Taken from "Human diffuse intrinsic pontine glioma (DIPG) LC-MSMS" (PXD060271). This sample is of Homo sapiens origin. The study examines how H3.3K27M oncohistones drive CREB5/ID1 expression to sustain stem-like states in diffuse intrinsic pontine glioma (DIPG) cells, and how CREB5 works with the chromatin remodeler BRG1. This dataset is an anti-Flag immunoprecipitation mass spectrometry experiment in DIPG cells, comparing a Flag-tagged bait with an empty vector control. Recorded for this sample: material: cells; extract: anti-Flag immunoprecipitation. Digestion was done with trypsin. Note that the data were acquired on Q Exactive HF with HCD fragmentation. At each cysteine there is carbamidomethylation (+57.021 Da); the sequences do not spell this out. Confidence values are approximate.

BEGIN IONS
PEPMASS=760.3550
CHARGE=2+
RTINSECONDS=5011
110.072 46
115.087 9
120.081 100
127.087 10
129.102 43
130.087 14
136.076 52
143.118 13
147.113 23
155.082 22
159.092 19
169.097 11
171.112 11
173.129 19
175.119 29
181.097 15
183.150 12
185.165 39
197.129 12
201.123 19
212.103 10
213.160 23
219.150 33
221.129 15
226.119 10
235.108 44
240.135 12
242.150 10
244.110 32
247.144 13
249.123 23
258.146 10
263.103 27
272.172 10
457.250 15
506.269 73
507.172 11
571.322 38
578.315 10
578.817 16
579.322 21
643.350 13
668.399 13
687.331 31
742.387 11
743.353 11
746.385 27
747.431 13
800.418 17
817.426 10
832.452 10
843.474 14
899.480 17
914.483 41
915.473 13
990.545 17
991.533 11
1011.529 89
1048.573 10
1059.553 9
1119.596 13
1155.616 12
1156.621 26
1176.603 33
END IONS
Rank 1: DFMDPPAPETLMR
P(correct): 0.99
Mods: none
Calculated mass: 1518.6847 Da
Intensity explained: 31%
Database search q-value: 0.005
Measured neutral mass: 1518.695 Da
Ion assignments:
- 175.12: y1 +R
- 746.39: y6
- 817.43: y7 +A
- 914.48: y8 +P
- 1011.53: y9 +P
- 506.27: y9++
- 263.10: b2 +DF
- 235.11: a2
- 120.08: immonium F